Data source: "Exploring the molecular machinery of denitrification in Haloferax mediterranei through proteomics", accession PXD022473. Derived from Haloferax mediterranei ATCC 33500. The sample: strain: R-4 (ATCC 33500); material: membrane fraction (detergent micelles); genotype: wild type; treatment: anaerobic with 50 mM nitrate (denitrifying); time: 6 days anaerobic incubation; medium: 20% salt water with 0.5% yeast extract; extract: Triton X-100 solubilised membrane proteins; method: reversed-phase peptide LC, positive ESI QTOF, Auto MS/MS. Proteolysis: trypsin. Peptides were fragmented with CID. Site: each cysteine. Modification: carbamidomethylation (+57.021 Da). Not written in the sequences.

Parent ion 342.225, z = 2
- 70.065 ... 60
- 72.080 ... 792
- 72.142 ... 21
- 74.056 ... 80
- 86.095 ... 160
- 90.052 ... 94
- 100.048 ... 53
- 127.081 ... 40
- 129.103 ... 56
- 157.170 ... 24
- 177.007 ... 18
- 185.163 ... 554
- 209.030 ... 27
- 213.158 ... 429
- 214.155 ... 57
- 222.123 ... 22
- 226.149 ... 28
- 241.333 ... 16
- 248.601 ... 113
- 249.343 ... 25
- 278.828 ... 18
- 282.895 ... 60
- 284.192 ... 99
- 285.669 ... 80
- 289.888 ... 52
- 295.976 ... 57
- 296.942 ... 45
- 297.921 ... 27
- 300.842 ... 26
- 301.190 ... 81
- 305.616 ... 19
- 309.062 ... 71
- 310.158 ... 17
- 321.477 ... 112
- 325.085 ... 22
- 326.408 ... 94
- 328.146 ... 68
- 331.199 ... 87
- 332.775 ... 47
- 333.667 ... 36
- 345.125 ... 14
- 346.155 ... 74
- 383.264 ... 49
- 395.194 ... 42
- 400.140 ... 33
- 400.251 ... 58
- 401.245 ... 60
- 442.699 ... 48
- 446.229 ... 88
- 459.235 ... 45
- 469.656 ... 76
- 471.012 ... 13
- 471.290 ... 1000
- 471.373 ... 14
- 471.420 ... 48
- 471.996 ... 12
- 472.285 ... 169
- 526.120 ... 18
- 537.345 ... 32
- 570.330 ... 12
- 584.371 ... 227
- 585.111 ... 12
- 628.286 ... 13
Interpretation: VLAVGPK
Certainty: fairly confident
Elemental formula: C32H58N8O8
Theoretical neutral mass: 682.4378 Da
Matched intensity: 61%
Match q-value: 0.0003
Measured neutral mass: 682.435 Da
Order taken from the database: G5-P6
Peak annotations: 471.290: y5 | 72.080: V immonium | 185.163: a2 | 213.158: b2 | 584.371: y6 | 86.095: L/I immonium | 284.192: b3 | 301.190: y3 | 70.065: P immonium | 400.251: y4 | 129.103: y1-H2O | 383.264: b4 | 537.345: b6